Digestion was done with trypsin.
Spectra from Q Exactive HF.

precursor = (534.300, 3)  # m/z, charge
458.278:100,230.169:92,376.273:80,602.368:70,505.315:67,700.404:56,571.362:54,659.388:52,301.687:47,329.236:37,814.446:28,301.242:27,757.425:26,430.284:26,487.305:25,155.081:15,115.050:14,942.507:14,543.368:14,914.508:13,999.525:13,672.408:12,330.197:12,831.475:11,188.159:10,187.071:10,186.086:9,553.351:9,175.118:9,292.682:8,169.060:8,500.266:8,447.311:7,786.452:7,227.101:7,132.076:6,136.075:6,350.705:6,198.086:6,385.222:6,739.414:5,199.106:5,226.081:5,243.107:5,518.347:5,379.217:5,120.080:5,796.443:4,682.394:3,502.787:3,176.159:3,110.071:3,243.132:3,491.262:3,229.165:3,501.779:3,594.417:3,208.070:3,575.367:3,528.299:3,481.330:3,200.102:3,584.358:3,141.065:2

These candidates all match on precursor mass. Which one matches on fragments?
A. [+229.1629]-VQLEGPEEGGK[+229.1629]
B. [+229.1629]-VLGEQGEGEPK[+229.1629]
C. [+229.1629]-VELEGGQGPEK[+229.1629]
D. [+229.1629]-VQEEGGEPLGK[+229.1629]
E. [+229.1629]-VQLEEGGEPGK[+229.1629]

The peptide is [+229.1629]-VELEGGQGPEK[+229.1629] (C).

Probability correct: 99%
Peaks accounted for:
115.050  internal GG
155.081  internal GP
169.060  internal EG-H2O
186.086  internal GQ
187.071  internal EG
199.106  internal PE-CO
227.101  internal PE
230.169  cleaved tag
243.107  internal GGQ
243.132  internal EL
292.682  y3-H2O 2+
301.242  a1
301.687  y3 2+
329.236  b1
330.197  y4 2+
376.273  y1
385.222  y5-H2O 2+
430.284  a2
458.278  b2
487.305  y2-H2O
505.315  y2
528.299  prec-H2O 3+
543.368  a3
553.351  b3-H2O
571.362  b3
584.358  y3-H2O
602.368  y3
659.388  y4
672.408  a4
682.394  b4-H2O
700.404  b4
739.414  b5-H2O
757.425  b5
786.452  a6
796.443  b6-H2O
814.446  b6
914.508  a7
942.507  b7
999.525  b8